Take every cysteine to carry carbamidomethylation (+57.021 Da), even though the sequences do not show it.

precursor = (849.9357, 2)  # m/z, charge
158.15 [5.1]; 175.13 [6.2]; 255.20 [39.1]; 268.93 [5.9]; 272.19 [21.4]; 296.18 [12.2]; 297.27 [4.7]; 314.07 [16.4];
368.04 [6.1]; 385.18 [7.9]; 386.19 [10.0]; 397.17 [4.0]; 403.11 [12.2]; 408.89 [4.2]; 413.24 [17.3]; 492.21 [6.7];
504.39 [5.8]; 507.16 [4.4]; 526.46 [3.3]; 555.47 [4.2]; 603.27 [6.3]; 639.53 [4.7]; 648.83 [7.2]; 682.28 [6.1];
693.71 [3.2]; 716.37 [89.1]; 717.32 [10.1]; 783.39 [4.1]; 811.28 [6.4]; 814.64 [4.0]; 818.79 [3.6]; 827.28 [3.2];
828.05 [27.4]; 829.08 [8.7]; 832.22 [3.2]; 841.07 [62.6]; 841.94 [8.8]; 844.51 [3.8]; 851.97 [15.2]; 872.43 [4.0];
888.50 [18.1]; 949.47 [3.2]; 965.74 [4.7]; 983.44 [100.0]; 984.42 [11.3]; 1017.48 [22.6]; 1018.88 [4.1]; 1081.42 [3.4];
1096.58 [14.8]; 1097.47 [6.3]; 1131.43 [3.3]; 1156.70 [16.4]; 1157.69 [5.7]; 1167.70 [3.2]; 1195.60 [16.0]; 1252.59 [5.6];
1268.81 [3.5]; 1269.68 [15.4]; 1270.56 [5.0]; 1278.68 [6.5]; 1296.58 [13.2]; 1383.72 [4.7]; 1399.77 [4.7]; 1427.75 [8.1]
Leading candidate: [+27.9949]-NGNVLREGDLVTMPR, probability 0.80
Measured neutral mass: 1697.857 Da
Assignments:
158.15,y1-NH3
175.13,y1
255.20,y2-NH3
272.19,y2
296.18,b3-H2O
314.07,b3
386.19,y3-NH3
403.11,y3
413.24,b4
504.39,y4
603.27,y5
648.83,b12^2+
682.28,b6
716.37,y6
717.32,y6 13C
783.39,a7
811.28,b7
841.07,p-H2O^2+
888.50,y8
983.44,b9
984.42,b9 13C
1017.48,y9
1096.58,b10
1097.47,b10 13C
1195.60,b11
1269.68,y11-NH3
1270.56,y11-NH3 13C
1278.68,b12-H2O
1296.58,b12
1399.77,a13
1427.75,b13

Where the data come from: Species of origin: Sus scrofa domesticus. Sample conditions: strain: Duroc; material: seminal plasma extracellular vesicles; method: nano-LC C18, Orbitrap Fusion Lumos, positive mode, data-dependent acquisition. The protease used was trypsin. Ions fragmented via HCD. Expect fragment mass errors of up to 0.5 m/z.